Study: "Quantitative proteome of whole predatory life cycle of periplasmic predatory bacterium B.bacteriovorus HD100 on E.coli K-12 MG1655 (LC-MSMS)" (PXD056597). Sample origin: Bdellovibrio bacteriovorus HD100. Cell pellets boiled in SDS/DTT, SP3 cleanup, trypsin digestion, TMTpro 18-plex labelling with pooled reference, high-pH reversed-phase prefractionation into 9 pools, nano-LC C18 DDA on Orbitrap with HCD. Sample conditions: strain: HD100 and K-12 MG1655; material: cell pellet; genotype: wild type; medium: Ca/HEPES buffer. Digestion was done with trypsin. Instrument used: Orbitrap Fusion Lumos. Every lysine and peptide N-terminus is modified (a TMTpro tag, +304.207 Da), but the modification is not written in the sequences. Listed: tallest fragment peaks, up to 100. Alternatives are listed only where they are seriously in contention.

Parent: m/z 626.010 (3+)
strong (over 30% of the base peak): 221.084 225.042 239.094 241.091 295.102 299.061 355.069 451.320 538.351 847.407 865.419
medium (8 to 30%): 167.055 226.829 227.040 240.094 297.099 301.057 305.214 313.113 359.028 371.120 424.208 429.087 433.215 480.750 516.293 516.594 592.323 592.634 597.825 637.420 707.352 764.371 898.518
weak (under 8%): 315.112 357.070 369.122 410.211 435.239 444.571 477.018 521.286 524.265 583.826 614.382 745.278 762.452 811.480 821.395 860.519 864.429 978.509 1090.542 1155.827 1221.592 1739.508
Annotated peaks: 451.320 (y1); 538.351 (y2); 637.420 (y3); 811.480 (y5); 898.518 (y6); 521.286 (b2); 592.323 (b3); 707.352 (b4); 764.371 (b5); 865.419 (b6); 978.509 (b7); 847.407 (b6-H2O); 1221.592 (b10-H2O); 305.214 (whole tag)
Rank 1: SEADGTLSSSVSK - very strong
PTMs: only the fixed ones | Matched intensity: 29% | Cleavages seen: 10 of 12 | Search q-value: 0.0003 | Protein: Aspartate--tRNA(Asp/Asn) ligase (aspS, Q6MI59)